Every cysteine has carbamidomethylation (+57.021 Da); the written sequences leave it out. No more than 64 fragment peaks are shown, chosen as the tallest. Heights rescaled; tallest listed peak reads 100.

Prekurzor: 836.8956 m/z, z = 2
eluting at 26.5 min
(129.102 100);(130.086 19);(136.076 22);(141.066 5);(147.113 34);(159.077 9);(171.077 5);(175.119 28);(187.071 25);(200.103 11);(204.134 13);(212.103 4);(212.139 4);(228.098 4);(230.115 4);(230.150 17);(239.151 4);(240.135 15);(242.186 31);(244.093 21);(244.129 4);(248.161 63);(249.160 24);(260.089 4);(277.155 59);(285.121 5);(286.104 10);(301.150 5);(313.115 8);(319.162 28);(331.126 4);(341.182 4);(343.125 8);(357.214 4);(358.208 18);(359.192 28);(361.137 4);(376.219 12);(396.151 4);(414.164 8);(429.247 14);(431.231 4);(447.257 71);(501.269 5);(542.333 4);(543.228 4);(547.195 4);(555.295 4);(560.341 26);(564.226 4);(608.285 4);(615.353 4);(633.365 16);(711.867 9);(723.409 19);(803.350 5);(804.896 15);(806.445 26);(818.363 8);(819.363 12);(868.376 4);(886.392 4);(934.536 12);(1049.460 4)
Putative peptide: ADGSTDQKM[Oxidation]YLAQTK, 0.99
Mods: oxidation on M9
Chemical formula: C69H113N19O27S
Mass error: -0.5 ppm
Intensity explained: 74%
Cleavages seen: 11 of 14
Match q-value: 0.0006
Source protein: Uncharacterized protein TP-0789 domain-containing protein (TDE_0468, Q73QH5)
Position in protein: 94-108
Annotated peaks: y1-H2O 129.102; y1-NH3 130.086; Imm-Y 136.076; y1 147.113; a2 159.077; b2 187.071; internal AQ 200.103; internal QT-H2O 212.103; internal QT 230.115; y2-H2O 230.150; b3 244.093; y2 248.161; internal YL-CO 249.160; internal DGS 260.089; internal YL 277.155; internal AQT 301.150; b4-H2O 313.115; b4 331.126; y3-H2O 358.208; y3-NH3 359.192; internal DGST 361.137; y3 376.219; b5-H2O 414.164; y4-H2O 429.247; y4 447.257; y5-H2O 542.333; b6 547.195; y5 560.341; y6 723.409; b8 803.350; precursor-CH4SO++ 804.896; y7-CH4SO 806.445; b9-CH4SO 886.392; y8-CH4SO 934.536; b10-CH4SO 1049.460

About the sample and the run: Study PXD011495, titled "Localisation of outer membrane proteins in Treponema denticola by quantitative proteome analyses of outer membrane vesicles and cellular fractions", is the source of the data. The sample material stems from Treponema denticola ATCC 35405. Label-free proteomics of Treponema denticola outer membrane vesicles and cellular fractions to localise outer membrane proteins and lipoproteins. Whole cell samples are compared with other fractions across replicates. Experimental condition: strain: ATCC 35405. The digesting enzyme was trypsin. Spectra were acquired by HCD fragmentation; the instrument was Q Exactive.